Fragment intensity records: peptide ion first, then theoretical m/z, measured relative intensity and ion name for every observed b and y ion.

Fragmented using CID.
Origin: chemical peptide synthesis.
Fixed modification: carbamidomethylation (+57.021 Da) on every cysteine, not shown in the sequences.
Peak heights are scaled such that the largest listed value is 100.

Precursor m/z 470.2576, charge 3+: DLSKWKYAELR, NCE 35
965.520 [3] = y7
921.483 [1] = b7
779.441 [2] = y6
758.420 [8] = b6
651.346 [29] = y5
647.369 [3] = y10++
630.325 [4] = b5
590.827 [100] = y9++
561.285 [4] = b9++
547.311 [10] = y8++
496.764 [2] = b8++
488.283 [30] = y4
483.264 [10] = y7++
461.245 [23] = b7++
444.245 [7] = b4
417.246 [19] = y3
390.224 [3] = y6++
379.713 [2] = b6++
326.177 [13] = y5++
316.150 [3] = b3
288.203 [26] = y2
244.645 [1] = y4++
229.118 [11] = b2
209.126 [1] = y3++
175.119 [4] = y1

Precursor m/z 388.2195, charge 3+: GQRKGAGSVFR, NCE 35
841.464 [1] = b9
821.463 [1] = y8
742.395 [2] = b8
693.368 [16] = y7
655.363 [5] = b7
636.346 [13] = y6
598.342 [9] = b6
565.309 [100] = y5
553.315 [3] = y10++
527.305 [15] = b5
508.288 [44] = y4
494.770 [13] = b10++
489.286 [42] = y9++
470.283 [39] = b4
421.256 [54] = y3
421.236 [54] = b9++
411.235 [10] = y8++
347.188 [6] = y7++
342.188 [17] = b3
328.185 [15] = b7++
322.187 [60] = y2
318.677 [8] = y6++
299.675 [37] = b6++
283.158 [14] = y5++
264.156 [31] = b5++
254.648 [6] = y4++
235.645 [12] = b4++
211.132 [3] = y3++
186.087 [13] = b2
175.119 [24] = y1

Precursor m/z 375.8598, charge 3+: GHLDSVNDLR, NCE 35
838.369 [1] = b8
723.342 [1] = b7
703.373 [1] = y6
616.341 [1] = y5
609.299 [13] = b6
517.273 [100] = y4
510.231 [7] = b5
476.230 [2] = b9++
466.246 [1] = y8++
423.199 [2] = b4
419.688 [3] = b8++
403.230 [11] = y3
362.175 [11] = b7++
352.190 [1] = y6++
308.674 [1] = y5++
308.172 [1] = b3
305.153 [74] = b6++
288.203 [4] = y2
259.140 [28] = y4++
212.103 [1] = b4++
202.119 [1] = y3++
195.088 [1] = b2
175.119 [6] = y1

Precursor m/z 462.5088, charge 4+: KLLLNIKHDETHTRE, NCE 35
1024.444 [1] = y8
887.385 [1] = y7
850.484 [1] = b14++
823.576 [1] = b7
803.421 [1] = y13++
772.433 [1] = b13++
772.358 [1] = y6
746.879 [12] = y12++
721.909 [1] = b12++
695.481 [3] = b6
690.337 [9] = y11++
653.380 [2] = b11++
643.316 [3] = y5
633.315 [3] = y10++
602.856 [14] = b10++
582.397 [2] = b5
576.773 [9] = y9++
573.644 [100] = y14+++
567.325 [8] = b14+++
542.268 [13] = y4
538.335 [9] = b9++
535.950 [53] = y13+++
512.726 [24] = y8++
498.255 [11] = y12+++
480.821 [1] = b8++
468.354 [1] = b4
444.196 [5] = y7++
435.922 [3] = b11+++
422.546 [23] = y10+++
412.292 [13] = b7++
405.209 [11] = y3
386.683 [11] = y6++
384.851 [1] = y9+++
359.226 [1] = b9+++
355.270 [2] = b3
348.244 [1] = b6++
342.153 [8] = y8+++
322.162 [34] = y5++
320.883 [1] = b8+++
304.162 [1] = y2
296.467 [1] = y7+++
291.702 [1] = b5++
275.197 [1] = b7+++
271.638 [8] = y4++
258.124 [1] = y6+++
242.186 [2] = b2
215.110 [1] = y5+++
203.108 [1] = y3++
178.139 [1] = b3++
148.060 [6] = y1